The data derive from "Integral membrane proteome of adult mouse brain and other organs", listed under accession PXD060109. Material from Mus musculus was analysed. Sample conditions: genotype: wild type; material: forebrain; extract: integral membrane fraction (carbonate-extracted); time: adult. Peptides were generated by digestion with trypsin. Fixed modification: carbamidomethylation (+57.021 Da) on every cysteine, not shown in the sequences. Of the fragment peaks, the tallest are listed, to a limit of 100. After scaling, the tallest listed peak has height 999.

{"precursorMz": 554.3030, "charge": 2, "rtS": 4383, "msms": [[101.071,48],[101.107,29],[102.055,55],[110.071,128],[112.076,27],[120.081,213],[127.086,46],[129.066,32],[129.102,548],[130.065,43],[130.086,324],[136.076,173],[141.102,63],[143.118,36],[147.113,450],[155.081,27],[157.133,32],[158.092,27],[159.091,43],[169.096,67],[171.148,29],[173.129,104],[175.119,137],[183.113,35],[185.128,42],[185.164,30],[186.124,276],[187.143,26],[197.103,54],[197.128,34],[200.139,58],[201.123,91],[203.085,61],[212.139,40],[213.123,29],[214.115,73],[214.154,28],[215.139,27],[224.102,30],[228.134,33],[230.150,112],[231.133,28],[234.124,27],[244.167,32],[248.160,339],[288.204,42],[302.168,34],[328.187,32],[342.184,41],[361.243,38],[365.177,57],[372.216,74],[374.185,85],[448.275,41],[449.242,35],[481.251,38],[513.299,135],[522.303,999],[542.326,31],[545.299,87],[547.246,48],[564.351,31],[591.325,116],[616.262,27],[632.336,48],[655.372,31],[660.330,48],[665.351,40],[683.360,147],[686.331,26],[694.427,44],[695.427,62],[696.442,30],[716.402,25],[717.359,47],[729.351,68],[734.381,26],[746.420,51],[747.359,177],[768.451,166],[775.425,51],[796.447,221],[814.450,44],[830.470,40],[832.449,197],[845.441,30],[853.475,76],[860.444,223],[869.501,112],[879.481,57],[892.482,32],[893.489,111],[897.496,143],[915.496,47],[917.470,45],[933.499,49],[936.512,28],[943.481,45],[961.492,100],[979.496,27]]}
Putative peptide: GRWM(+15.99)LSLTK
Certainty: 99%
Alternative assignments: none close
Chemical formula: C49H82N14O13S
Mass error: +0.7 ppm
Bonds covered: 5 of 8
Source protein: 2',3'-cyclic-nucleotide 3'-phosphodiesterase (Cnp, P16330)
Protein positions: 377-385
Species: Mus musculus
Fragment matches:
imm K	101.107
y1-H2O	129.102
y1-NH3	130.086
y1	147.113
imm W	159.091
b2-NH3	197.103
y2-H2O	230.150
y2-NH3	231.133
y2	248.160
internal-SLT	302.168
y3	361.243
b6-H2O++	365.177
a3	372.216
b6++	374.185
y4	448.275
b8++	481.251
precursor-CH4SO++	522.303
precursor-H2O++	545.299
b4	547.246
a5	632.336
b5	660.330
b6-CH4SO	683.360
b6-H2O	729.351
b6	747.359
b7-CH4SO	796.447
a7	832.449
b7	860.444
b8-CH4SO	897.496
a8	933.499
b8-H2O	943.481
b8	961.492